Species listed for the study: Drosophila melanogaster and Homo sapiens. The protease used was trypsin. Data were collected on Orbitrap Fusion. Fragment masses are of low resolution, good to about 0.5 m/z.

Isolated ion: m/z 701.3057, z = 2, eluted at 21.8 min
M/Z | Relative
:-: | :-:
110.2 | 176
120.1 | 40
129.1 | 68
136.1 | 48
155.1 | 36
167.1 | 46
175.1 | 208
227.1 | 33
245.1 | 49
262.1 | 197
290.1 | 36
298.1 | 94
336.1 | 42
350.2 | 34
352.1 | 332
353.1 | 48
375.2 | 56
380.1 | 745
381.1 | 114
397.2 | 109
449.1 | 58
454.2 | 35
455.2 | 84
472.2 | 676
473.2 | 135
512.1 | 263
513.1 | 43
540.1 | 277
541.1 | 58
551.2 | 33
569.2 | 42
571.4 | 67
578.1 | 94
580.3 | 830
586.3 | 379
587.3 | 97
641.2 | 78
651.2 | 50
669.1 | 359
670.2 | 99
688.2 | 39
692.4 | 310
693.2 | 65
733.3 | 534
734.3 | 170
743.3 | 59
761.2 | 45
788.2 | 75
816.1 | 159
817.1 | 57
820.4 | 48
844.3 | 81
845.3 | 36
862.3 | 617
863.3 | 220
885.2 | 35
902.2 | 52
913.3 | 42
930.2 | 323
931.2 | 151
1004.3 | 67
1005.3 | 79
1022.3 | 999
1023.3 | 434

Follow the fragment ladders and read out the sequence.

Since the precursor at m/z 701.3057 has charge 2+, its neutral mass is 1400.597 Da.

The y-ion series, read from the C-terminus, with a start of 19.018 (water plus a proton):
y1 175.1: +156.1 = R
y2 262.1: +87.0 = S
y3 375.2: +113.1 = L/I
y4 472.2: +97.0 = P
y5 586.3: +114.1 = N
y6 733.3: +147.0 = F
y7 862.3: +129.0 = E
y8 1022.3: +160.0 = C(+57.02)
Last y ion to whole peptide (MH+): 379.3 = a gap (residues unknown)

b-ion series, N-terminus onward, starting at 1.007 (a proton):
b 380.1: +379.1 = a gap (residues unknown)
b 540.1: +160.0 = C(+57.02)
b 669.1: +129.0 = E
b 816.1: +147.0 = F
b 930.2: +114.1 = N

From these steps alone: {379.1}C[Carbamidomethyl]EFNPLSR. Mass does not tell L from I, so L stands for either.

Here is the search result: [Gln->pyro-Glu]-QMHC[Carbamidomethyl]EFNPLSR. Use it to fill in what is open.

[Gln->pyro-Glu]-QMH weighs 379.131, for the gap of 379.1.
The peptide's calculated mass is 1400.597 Da.

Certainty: 0.99
Fragment assignments: immonium H (110.2), immonium F (120.1), y1 (175.1), y2-NH3 (245.1), y2 (262.1), a3 (352.1), y3 (375.2), b3 (380.1), b3+i (381.1), y4-H2O (454.2), y4-NH3 (455.2), y4 (472.2), y4+i (473.2), a4 (512.1), b4 (540.1), b4+i (541.1), y5-NH3 (569.2), y9^2 (580.3), y5 (586.3), y5+i (587.3), a5 (641.2), b5-H2O (651.2), b5 (669.1), b5+i (670.2), precursor-H2O^2 (692.4), y6 (733.3), y6+i (734.3), a6 (788.2), b6 (816.1), b6+i (817.1), y7-H2O (844.3), y7 (862.3), y7+i (863.3), a7 (902.2), b7-NH3 (913.3), b7 (930.2), b7+i (931.2), y8-H2O (1004.3), y8-NH3 (1005.3), y8 (1022.3), y8+i (1023.3)